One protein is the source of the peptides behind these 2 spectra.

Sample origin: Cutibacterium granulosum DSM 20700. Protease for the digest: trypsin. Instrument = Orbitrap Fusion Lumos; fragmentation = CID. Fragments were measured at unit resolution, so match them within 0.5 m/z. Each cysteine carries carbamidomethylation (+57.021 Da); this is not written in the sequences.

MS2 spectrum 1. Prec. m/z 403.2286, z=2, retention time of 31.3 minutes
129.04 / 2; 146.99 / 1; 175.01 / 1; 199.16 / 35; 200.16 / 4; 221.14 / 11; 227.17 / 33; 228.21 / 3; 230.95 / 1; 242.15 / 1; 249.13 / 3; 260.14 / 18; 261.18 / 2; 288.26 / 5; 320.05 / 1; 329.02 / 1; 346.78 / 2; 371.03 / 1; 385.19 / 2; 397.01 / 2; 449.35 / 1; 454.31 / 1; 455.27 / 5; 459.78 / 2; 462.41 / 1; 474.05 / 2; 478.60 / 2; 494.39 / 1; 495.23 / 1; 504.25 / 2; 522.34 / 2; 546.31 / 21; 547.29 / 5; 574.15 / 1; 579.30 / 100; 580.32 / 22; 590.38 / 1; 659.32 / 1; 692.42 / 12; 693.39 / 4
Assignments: 199.16 a2, 227.17 b2, 260.14 y2, 504.25 y4-H2O, 522.34 y4, 546.31 b5, 547.29 b5 M+1, 579.30 y5, 580.32 y5 M+1, 692.42 y6, 693.39 y6 M+1
Ranking: {"ILGM[Oxidation]DIK": 0.99}

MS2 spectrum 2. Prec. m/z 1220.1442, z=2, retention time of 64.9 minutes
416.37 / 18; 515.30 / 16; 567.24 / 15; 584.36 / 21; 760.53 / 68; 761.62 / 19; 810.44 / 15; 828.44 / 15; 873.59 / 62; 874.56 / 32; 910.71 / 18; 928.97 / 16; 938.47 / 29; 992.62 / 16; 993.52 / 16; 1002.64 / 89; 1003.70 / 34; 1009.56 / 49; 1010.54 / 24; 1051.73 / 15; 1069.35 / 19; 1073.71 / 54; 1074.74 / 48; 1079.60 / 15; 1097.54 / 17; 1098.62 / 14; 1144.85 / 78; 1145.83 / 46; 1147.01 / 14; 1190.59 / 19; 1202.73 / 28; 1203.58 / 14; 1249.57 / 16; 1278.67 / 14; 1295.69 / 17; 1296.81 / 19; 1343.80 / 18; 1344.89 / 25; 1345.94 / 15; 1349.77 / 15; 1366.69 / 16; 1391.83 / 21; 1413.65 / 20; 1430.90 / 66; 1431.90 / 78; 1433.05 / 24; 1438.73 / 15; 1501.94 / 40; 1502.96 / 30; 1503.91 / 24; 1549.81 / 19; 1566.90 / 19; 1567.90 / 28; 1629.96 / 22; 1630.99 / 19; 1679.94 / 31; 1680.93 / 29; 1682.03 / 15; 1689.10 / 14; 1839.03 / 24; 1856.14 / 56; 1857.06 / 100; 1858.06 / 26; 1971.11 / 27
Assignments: 416.37 y4, 515.30 y5, 567.24 b6-NH3, 584.36 b6, 760.53 y8, 761.62 y8 M+1, 810.44 b8, 873.59 y9, 874.56 y9 M+1, 938.47 b9, 992.62 b10-NH3, 1002.64 y10, 1003.70 y10 M+1, 1009.56 b10, 1010.54 b10 M+1, 1073.71 y11, 1079.60 b11-NH3, 1144.85 y12, 1145.83 y12 M+1, 1278.67 b13-NH3, 1295.69 b13, 1343.80 y14, 1349.77 b14-NH3, 1366.69 b14, 1430.90 y15, 1501.94 y16, 1502.96 y16 M+1, 1549.81 b16-NH3, 1566.90 b16, 1629.96 y17, 1630.99 y17 M+1, 1679.94 b17, 1680.93 b17 M+1, 1839.03 y19-NH3, 1856.14 y19
Ranking: {"GIVAENPEQASQAAAELGTSVVAVK": 0.99}

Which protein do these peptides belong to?
Succinate--CoA ligase [ADP-forming] subunit beta (sucC, U1FB21).

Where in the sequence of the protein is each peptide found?
GIVAENPEQASQAAAELGTSVVAVK (22-46), ILGMDIK (76-82).

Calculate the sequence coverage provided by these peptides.
Coverage 8% (32/391 residues).